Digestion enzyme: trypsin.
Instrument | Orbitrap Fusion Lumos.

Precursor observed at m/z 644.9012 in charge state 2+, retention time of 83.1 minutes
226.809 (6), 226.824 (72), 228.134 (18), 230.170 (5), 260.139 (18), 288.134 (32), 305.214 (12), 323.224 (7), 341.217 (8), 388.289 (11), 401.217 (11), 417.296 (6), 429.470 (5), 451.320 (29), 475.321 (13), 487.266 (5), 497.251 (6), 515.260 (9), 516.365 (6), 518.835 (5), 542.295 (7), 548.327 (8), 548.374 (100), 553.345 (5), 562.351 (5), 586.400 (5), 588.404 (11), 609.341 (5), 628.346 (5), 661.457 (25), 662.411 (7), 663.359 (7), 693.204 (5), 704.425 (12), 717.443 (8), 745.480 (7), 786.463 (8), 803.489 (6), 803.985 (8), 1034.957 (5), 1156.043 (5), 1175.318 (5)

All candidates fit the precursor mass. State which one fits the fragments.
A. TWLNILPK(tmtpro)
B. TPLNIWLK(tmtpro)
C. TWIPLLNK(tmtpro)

(A)
Compare the matched b and y ions: 7 for A, 1 for B and 3 for C.

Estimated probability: 99%
Fragment annotation:
548.374 y2+
288.134 b2+
451.320 y1+
661.457 y3+
228.134 internal-LN
260.139 a2+
305.214 whole tag
401.217 b3+
515.260 b4+
341.217 internal-LNI
497.251 b4-H2O+
487.266 a4+
628.346 b5+